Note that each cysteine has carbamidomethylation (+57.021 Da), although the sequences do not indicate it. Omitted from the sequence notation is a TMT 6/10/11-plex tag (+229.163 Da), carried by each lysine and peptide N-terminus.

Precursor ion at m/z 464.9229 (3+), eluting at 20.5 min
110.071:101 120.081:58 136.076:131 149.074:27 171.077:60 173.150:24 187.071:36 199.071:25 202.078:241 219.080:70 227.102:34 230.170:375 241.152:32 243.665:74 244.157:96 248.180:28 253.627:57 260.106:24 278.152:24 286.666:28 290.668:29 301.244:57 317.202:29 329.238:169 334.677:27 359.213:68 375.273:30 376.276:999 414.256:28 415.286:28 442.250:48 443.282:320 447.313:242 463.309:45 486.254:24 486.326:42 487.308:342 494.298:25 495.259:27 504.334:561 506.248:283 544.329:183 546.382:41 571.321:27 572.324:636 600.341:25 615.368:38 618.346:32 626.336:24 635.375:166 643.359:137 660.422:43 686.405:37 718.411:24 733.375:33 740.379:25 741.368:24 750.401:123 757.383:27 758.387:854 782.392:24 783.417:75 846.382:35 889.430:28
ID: VNEADMQK
Confidence: very high, 99%
Mods: only the fixed ones | Formula: C53[13C]8H103N13[15N]2O19S | Mass error: -1.1 ppm | Cleavages seen: 7 of 7 | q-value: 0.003 | Protein: Insulinase family protein (EU348_21315, A0A411DTD9) | Position in protein: 957-964 | Measured neutral mass: 1391.747 Da
Peak identities: 376.28 -> y1 | 504.33 -> y2 | 635.38 -> y3 | 750.40 -> y4 | 329.24 -> b1 | 443.28 -> b2 | 572.32 -> b3 | 643.36 -> b4 | 758.39 -> b5 | 889.43 -> b6 | 486.33 -> y2-18 | 487.31 -> y2-17 | 244.16 -> y2-17(2+) | 618.35 -> y3-17 | 733.38 -> y4-17 | 626.34 -> b4-17 | 740.38 -> b5-18 | 741.37 -> b5-17 | 301.24 -> a1 | 415.29 -> a2 | 544.33 -> a3 | 615.37 -> a4 | 187.07 -> int AD | 260.11 -> int MQ | 230.17 -> intact tag

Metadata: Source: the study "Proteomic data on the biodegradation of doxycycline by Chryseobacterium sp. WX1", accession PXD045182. The sample comes from Chryseobacterium sp. P567. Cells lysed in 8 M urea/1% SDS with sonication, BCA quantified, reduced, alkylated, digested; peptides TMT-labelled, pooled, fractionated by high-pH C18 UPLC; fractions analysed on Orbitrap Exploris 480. Recorded for this sample: strain: WX1; material: cells; time: 24 h; medium: doxycycline degradation medium. Enzyme: trypsin. Fragment spectra were generated by HCD and measured on Orbitrap Exploris 480.